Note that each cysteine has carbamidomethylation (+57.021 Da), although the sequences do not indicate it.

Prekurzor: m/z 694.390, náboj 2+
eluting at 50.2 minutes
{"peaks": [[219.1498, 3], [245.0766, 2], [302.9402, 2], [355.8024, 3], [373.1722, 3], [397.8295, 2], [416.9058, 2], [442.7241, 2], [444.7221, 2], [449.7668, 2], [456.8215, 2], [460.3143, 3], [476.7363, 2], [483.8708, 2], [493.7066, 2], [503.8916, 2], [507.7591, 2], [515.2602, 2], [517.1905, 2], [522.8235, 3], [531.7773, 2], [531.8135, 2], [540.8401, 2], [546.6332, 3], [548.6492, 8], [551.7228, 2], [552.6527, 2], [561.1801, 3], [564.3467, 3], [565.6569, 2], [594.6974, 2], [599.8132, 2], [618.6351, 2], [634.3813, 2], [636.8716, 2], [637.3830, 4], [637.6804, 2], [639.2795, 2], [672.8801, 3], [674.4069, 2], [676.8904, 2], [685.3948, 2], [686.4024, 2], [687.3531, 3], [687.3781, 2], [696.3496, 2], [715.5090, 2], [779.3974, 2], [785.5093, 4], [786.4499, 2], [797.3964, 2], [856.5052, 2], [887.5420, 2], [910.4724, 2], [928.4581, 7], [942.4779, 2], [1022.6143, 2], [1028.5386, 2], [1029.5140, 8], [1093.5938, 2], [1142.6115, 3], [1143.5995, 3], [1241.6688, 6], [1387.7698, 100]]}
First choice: DEVITRVDTIVK
Assignment confidence: very high, 99%
Mods: none | Monoisotopic mass: 1386.7718 Da | Share of listed intensity explained: 55% | Backbone bonds with an ion: 8 of 11 | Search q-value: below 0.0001 | Neutral mass: 1386.765 Da | Order not fixed by the main ion series: I4-R6, V7-D8
Peak assignments: 1387.7698 = p | 1029.5140 = b(9) | 928.4581 = b(8) | 1241.6688 = b(11) | 460.3143 = y(4) | 1142.6115 = b(10) | 522.8235 = y(9)^2 | 674.4069 = y(6) | 245.0766 = b(2) | 636.8716 = y(11)^2 | 515.2602 = b(9)^2 | 685.3948 = p-H2O^2 | 910.4724 = b(8)-H2O

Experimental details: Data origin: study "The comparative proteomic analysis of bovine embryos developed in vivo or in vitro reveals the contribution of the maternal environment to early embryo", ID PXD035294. Taxonomy: Bos taurus. Sample details: material: pool of 4 embryos; time: 4-6 cell stage. Digested with trypsin. The data come from timsTOF.